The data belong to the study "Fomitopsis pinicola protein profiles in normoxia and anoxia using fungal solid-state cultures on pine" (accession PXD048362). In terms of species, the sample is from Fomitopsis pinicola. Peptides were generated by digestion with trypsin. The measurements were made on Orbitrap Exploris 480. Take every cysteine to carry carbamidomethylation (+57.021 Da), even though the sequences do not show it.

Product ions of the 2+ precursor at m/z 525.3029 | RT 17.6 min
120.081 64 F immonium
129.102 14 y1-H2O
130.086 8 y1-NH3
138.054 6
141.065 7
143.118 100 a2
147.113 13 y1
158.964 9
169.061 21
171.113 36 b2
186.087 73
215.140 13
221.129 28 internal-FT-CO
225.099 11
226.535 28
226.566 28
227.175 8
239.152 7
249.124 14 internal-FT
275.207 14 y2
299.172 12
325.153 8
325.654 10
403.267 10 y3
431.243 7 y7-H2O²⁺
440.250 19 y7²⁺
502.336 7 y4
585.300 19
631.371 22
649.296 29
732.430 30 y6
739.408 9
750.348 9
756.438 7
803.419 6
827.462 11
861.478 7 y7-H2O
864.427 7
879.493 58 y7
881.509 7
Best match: AVFTEVQKK (0.99)
Mods: none; Formula: C48H80N12O14; Theoretical neutral mass: 1048.5917 Da; Mass error: -0.4 ppm; Share of listed intensity explained: 54%; Bond coverage: 6 of 8; From protein: Peptidase M24 domain-containing protein (FOMPIDRAFT_1023315, S8FTC9); Position in protein: 272-280; Measured neutral mass: 1048.591 Da; Residues the ladder does not order: A1-V2, T4-E5